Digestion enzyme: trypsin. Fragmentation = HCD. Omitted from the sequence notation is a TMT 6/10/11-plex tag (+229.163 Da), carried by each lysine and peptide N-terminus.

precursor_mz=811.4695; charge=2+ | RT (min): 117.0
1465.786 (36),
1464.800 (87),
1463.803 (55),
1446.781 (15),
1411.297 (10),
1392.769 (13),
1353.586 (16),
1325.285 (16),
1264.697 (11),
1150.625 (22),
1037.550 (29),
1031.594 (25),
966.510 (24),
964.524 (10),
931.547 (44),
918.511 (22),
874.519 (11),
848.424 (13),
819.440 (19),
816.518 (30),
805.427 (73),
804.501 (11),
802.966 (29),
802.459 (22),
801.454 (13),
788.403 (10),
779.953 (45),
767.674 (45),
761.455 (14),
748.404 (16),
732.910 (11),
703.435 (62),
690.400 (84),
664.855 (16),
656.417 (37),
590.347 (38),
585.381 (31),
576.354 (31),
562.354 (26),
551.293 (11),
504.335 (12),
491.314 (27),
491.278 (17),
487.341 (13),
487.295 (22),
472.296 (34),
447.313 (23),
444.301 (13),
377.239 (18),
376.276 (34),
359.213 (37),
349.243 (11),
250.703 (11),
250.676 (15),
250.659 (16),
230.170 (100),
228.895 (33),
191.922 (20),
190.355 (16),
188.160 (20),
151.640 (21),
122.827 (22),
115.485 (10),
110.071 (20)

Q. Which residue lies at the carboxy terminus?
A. Lysine (K)

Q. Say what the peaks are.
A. y1+ +K = 376.28 | y2+ +A = 447.31 | y3+ +E = 576.35 | y5+ +GD = 748.40 | y6+ +A = 819.44 | y7+ +F = 966.51 | y8+ +A = 1037.55 | y9+ +L = 1150.63 | b1+ +E = 359.21 | b2+ +I = 472.30 | b3+ +L = 585.38 | b4+ +A = 656.42 | b6+ +FA = 874.52 | b7+ +G = 931.55 | a2+ = 444.30 | p-H2O++ = 802.46 | tag ion = 230.17 | p-H2O++ isotope = 802.97

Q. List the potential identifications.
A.
* EILAFAGDEAK 99%

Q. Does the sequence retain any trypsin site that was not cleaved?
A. There are none.